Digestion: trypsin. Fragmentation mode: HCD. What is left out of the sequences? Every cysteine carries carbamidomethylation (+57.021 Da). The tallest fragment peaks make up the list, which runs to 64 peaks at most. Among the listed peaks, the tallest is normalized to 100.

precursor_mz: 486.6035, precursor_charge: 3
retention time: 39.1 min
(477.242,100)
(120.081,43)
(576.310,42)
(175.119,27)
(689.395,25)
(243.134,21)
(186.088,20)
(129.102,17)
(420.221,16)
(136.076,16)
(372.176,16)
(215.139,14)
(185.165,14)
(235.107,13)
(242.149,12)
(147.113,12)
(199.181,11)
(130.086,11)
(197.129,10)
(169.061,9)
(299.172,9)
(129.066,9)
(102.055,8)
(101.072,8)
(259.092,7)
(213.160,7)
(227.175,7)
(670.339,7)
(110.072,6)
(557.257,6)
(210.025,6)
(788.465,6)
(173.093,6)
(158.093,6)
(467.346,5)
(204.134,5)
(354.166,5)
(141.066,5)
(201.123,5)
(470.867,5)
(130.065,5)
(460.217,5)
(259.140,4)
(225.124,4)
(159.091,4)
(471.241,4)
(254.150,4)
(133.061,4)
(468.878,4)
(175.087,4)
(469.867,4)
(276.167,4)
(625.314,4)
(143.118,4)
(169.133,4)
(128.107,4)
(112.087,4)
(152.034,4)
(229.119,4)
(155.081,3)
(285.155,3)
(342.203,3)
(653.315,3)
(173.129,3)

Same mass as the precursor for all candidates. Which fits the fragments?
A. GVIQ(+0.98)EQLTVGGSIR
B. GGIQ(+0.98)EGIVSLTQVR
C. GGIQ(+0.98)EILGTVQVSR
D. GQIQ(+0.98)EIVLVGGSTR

GQIQ(+0.98)EIVLVGGSTR, option D. b and y ions matched to peaks: 2 for A, 1 for B, 2 for C and 11 for D.

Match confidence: 0.99
Marked peaks: imm. Q 101.072, imm. E 102.055, imm. R-NH3 112.087, a2 158.093, b2-NH3 169.061, y1 175.119, int. IV-CO 185.165, b2 186.088, int. IV 213.160, int. IQ(+0.98)-CO 215.139, int. QI 242.149, int. IQ(+0.98) 243.134, int. Q(+0.98)E 259.092, y2-NH3 259.140, y2 276.167, b3 299.172, int. EIV 342.203, int. IQ(+0.98)E-H2O 354.166, int. IQ(+0.98)E 372.176, y4 420.221, y5-NH3 460.217, y5 477.242, b5 557.257, y6 576.310, b6-NH3 653.315, b6 670.339, y7 689.395, y8 788.465